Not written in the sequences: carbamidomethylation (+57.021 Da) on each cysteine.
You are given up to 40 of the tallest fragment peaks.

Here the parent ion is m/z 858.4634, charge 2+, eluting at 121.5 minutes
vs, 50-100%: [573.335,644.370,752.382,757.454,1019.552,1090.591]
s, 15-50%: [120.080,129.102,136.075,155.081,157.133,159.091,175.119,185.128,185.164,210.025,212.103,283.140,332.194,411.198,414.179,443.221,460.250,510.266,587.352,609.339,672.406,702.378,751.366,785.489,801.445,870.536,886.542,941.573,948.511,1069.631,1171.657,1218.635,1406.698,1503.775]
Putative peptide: VLPGMQAAFVDIGLER - confident
Modified residues: none; Formula: C77H126N20O22S; Theoretical neutral mass: 1714.9076 Da; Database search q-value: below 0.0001; Species: Pseudomonas aeruginosa; Observed mass: 1714.912 Da
What each peak is: 175.12 y1; 587.35 y5; 702.38 y6; 801.45 y7; 948.51 y8; 1019.55 y9; 1090.59 y10; 1218.64 y11; 1406.70 y13; 1503.78 y14; 752.38 y14^2+; 185.16 a2; 414.18 int. PGMQ; 120.08 immonium F

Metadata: Sample source (organism): Pseudomonas aeruginosa PAO1. The sample: strain: PAO1; material: cell lysate; medium: iron-starvation medium. Digestion enzyme: trypsin. The mass spectrometer used for acquisition was Q Exactive.